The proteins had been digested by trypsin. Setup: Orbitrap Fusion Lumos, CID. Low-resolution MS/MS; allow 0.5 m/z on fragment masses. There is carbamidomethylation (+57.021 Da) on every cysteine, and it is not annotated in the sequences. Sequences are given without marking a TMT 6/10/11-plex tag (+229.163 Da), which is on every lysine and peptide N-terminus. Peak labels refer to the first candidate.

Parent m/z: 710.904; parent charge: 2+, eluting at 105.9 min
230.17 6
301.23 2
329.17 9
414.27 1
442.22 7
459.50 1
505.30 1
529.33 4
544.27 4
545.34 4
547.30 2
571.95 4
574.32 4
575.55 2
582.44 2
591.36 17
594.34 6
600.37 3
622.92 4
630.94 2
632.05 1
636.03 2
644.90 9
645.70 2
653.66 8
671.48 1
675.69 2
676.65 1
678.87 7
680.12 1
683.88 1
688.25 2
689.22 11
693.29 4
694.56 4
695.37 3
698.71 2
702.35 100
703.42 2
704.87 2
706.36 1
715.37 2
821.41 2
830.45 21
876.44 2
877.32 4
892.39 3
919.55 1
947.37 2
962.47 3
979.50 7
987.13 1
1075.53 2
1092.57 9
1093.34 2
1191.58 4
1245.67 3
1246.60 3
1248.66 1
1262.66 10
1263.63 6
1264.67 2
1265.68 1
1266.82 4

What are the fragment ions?
mz,ion
591.36,y3
821.41,y5
892.39,y6
979.50,y7
1092.57,y8
329.17,b1
442.22,b2
529.33,b3
600.37,b4
715.37,b5
830.45,b6
594.34,b7^2
644.90,b8^2
574.32,y3-17
689.22,y4-17
962.47,y7-17
301.23,a1
702.35,prec-18^2

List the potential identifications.
VLSADDKTN
Certainty: confident, 99%
Close rivals: none in contention

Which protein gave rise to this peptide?
Hemoglobin subunit alpha-1/2 (Hba1, P01946), residues 2 to 10 (other genes whose proteins hold it: 1).

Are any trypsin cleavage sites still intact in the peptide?
It contains 1, located after K7.

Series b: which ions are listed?
b1, b2, b3, b4, b5, b6, b7 and b8.

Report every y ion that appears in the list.
y3, y5, y6, y7 and y8.